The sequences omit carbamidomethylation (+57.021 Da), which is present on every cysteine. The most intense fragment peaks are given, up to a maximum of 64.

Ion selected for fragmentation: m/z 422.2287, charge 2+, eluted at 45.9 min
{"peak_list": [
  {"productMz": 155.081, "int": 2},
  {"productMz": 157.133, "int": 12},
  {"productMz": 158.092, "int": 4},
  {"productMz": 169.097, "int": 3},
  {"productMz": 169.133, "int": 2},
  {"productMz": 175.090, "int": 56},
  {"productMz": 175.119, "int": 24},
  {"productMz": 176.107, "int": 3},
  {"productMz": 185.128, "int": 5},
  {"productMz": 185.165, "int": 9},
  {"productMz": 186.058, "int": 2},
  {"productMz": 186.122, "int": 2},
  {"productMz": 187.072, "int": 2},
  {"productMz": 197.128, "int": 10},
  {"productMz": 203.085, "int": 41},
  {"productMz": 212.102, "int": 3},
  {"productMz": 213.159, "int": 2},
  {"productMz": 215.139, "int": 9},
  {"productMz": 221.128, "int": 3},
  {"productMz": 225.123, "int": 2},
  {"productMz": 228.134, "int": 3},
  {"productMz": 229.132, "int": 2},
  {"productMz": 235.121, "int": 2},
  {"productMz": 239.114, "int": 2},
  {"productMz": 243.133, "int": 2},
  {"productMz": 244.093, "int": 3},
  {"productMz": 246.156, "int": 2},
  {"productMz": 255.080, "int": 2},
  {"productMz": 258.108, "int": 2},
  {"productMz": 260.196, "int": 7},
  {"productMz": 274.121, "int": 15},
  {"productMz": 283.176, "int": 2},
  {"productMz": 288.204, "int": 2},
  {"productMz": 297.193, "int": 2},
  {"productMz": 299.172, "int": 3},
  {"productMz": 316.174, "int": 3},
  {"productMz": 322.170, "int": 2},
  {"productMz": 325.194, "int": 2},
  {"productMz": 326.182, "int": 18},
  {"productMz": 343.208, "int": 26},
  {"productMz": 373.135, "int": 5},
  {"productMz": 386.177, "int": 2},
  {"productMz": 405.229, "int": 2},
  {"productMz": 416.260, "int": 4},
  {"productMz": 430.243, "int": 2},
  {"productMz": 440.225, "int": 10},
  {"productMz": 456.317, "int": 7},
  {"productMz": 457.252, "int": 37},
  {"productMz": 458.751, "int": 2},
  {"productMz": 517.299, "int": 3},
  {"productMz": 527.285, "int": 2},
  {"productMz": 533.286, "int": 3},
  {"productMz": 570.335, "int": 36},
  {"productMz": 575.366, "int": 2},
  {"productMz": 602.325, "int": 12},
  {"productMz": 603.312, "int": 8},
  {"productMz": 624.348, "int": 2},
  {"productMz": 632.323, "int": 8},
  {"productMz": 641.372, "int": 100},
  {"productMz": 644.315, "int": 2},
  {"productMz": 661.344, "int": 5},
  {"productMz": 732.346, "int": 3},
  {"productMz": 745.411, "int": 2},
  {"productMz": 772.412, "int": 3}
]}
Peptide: AMALNPAR (confident, 99%)
Mods: none
Elemental formula: C35H62N12O10S
Calculated monoisotopic mass: 842.4433 Da
Error: -0.5 ppm
Cleavages seen: 7 of 7
Protein's organism: Ruegeria pomeroyi
Peak annotations:
- 157.133: internal-AL-CO
- 158.092: y1-NH3
- 169.097: internal-PA
- 175.090: a2
- 175.119: y1
- 185.128: internal-AL
- 203.085: b2
- 212.102: internal-NP
- 228.134: internal-LN
- 229.132: y4++
- 246.156: y2
- 274.121: b3
- 299.172: internal-ALN
- 326.182: y3-NH3
- 343.208: y3
- 440.225: y4-NH3
- 457.252: y4
- 570.335: y5
- 624.348: y6-NH3
- 641.372: y6
- 772.412: y7

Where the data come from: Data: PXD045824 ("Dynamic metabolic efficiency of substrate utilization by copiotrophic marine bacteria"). Species listed for the study: Alteromonas macleodii and Ruegeria pomeroyi DSS-3. Recorded for this sample: strain: DSS-3; material: cells; medium: acetate. The digesting enzyme was trypsin. Acquisition was done on Orbitrap Fusion.